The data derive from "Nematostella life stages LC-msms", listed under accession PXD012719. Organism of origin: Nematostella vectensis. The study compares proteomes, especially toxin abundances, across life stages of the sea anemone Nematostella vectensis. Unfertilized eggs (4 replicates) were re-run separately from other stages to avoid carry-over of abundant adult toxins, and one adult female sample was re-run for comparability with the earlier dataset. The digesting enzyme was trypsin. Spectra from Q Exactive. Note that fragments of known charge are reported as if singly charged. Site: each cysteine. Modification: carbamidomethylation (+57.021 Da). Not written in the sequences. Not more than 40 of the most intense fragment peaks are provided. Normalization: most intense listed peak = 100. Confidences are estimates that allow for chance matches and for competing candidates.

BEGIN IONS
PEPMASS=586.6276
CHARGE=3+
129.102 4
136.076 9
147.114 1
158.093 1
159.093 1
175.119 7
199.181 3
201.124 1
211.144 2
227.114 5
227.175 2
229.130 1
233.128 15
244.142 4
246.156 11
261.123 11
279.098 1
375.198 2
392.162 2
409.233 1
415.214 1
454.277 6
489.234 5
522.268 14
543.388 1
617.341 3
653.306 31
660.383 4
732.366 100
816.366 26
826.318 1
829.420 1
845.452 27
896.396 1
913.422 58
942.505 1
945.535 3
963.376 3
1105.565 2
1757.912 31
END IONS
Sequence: SRPLYDIPYMFEAR (99%)
Mods: none
Molecular formula: C81H120N20O22S
Theoretical neutral mass: 1756.8607 Da
Explained intensity: 85%
Bonds covered: 11 of 13
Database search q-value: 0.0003
Protein: Staphylococcal nuclease domain-containing protein 1 (NEMVEDRAFT_v1g183195, A7RXU0)
Location: 385-398
Precursor neutral mass: 1756.861 Da
Peaks accounted for:
  175.119 y1
  246.156 y2
  375.198 y3
  522.268 y4
  653.306 y5
  816.366 y6
  913.422 y7
  244.142 b2
  454.277 b4
  617.341 b5
  732.366 b6
  845.452 b7
  942.505 b8
  1105.565 b9
  158.093 y1-17
  229.130 y2-17
  896.396 y7-17
  227.114 b2-17
  211.144 PL internal
  233.128 PY-28 internal
  261.123 PY internal
  279.098 YD internal
  392.162 PYM internal
  489.234 PLYD internal
  136.076 immonium Y